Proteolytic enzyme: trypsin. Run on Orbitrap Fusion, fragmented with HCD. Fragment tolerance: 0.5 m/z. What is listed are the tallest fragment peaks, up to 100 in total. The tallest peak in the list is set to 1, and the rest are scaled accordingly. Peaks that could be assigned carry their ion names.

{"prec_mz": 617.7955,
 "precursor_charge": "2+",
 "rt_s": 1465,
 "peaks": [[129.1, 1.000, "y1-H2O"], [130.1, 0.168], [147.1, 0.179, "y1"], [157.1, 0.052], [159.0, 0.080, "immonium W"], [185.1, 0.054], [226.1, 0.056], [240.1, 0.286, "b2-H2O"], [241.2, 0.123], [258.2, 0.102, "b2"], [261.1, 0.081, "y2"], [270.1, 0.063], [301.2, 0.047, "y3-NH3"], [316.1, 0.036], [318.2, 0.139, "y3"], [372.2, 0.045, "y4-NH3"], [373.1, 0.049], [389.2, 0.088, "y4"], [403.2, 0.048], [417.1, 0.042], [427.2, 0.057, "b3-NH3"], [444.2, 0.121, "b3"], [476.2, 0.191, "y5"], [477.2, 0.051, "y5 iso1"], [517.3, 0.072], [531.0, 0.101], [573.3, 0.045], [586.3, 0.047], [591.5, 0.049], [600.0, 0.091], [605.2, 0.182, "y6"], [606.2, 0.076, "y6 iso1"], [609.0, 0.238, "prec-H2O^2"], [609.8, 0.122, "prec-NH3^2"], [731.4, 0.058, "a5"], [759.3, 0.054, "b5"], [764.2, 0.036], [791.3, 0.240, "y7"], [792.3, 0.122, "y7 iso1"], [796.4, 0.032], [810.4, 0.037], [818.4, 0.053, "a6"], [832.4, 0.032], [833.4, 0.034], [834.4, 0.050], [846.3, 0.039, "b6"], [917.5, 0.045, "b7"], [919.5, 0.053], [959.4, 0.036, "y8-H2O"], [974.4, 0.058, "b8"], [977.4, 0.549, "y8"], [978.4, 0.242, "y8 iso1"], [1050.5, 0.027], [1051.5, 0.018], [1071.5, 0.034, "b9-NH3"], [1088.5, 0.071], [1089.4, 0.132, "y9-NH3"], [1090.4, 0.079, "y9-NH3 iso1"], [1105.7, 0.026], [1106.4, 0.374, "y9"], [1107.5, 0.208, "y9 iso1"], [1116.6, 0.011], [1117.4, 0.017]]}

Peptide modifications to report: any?
No, there is none to report.

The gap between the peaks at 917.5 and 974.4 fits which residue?
The gap equals 56.9 and corresponds to glycine (G), which has a residue mass of 57.0.

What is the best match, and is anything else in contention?
- KEWWESAGNK [99%]